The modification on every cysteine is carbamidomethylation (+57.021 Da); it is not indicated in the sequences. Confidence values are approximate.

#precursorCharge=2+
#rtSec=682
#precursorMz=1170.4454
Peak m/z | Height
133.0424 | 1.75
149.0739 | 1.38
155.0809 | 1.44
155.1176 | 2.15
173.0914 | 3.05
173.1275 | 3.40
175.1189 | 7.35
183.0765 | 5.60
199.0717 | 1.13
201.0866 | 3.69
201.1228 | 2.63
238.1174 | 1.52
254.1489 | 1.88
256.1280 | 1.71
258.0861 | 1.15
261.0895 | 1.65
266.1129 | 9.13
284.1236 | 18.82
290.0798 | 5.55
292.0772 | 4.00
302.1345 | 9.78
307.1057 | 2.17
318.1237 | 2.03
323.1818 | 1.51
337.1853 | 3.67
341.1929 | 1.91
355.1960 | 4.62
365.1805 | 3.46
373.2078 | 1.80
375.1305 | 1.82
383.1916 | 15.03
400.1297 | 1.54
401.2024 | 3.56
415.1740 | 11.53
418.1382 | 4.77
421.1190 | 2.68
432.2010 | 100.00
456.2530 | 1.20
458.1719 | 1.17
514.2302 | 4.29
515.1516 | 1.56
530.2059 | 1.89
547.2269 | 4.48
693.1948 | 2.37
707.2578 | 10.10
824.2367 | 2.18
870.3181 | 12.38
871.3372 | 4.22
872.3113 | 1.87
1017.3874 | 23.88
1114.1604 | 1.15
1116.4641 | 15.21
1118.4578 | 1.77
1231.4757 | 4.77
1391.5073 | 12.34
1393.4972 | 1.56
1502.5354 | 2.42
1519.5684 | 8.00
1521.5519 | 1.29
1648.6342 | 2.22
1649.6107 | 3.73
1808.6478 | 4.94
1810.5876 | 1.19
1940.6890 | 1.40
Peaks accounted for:
immonium C(cam): 133.04
a2+: 173.09
internal-TV-CO: 173.13
y1+: 175.12
b2-H2O+: 183.08
b2+: 201.09
internal-TV: 201.12
b3-H2O+: 284.12
internal-CE: 290.08
internal-MC: 292.08
b3+: 302.13
y2-NH3+: 318.12
a4+: 373.21
internal-CDV: 375.13
b4-H2O+: 383.19
internal-CEQ-H2O: 400.13
b4+: 401.20
y3-NH3+: 415.17
internal-CEQ: 418.14
internal-MCE: 421.12
y3+: 432.20
b5-H2O+: 514.23
y4-NH3+: 530.21
y4+: 547.23
y5+: 707.26
y6+: 870.32
y7+: 1017.39
y8+: 1116.46
y9+: 1231.48
y10+: 1391.51
y11-NH3+: 1502.54
y11+: 1519.57
y12+: 1648.63
y13+: 1808.65
Top candidate: EATVMCEQCDVFYCDPCR
Estimated probability: 99%
Competing matches: none
Modified residues: only the fixed ones | Monoisotopic mass: 2338.8785 Da | Explained intensity: 83% | Precursor neutral mass: 2338.876 Da

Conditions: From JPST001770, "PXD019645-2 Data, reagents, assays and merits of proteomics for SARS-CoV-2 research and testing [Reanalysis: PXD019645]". Digestion: trypsin. Instrument | Orbitrap Fusion Lumos.